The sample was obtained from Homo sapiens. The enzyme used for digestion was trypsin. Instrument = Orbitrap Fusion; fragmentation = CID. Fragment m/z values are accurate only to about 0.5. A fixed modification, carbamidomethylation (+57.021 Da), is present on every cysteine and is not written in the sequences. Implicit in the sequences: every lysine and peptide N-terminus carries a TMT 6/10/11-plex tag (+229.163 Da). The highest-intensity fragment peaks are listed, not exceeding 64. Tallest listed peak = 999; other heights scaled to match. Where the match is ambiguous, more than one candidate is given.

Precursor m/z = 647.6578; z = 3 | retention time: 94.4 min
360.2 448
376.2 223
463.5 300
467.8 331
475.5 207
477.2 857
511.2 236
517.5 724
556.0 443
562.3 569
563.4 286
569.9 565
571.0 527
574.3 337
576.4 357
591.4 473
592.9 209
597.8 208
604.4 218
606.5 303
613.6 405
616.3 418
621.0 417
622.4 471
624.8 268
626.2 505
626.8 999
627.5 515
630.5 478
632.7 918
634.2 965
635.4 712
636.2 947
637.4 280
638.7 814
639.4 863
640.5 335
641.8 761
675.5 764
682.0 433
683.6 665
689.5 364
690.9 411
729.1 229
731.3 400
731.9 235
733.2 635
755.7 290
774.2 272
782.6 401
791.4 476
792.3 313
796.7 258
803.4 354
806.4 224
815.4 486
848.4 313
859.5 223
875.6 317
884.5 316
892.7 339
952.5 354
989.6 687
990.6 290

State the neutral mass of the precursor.
1939.952 Da; that is (m/z − 1.00728) times 3.

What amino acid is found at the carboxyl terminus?
Arginine (R).

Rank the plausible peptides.
MGVPNSHWQLSDANR
Match confidence: 0.99

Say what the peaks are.
- y3, 360.2
- y4, 475.5
- b7++, 477.2
- b3, 517.5
- y5, 562.3
- b8++, 569.9
- b9-H2O++, 624.8
- b9++, 634.2
- precursor-H2O+++, 641.8
- y6, 675.5
- b12++ or y14++, 791.4
- y7, 803.4
- b6, 815.4
- b7, 952.5
- y8, 989.6
- y8 isotope, 990.6

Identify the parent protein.
Phosphatidylinositol-3,5-bisphosphate 3-phosphatase MTMR6 (MTMR6, Q9Y217), residues 137 to 151.

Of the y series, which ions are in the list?
y3, y4, y5, y6, y7 and y8.

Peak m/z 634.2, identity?
That peak, m/z 634.2, is b9++: the first 9 residues (MGVPNSHWQ), charge 2+.

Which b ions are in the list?
b3, b6, b7, b8 and b9.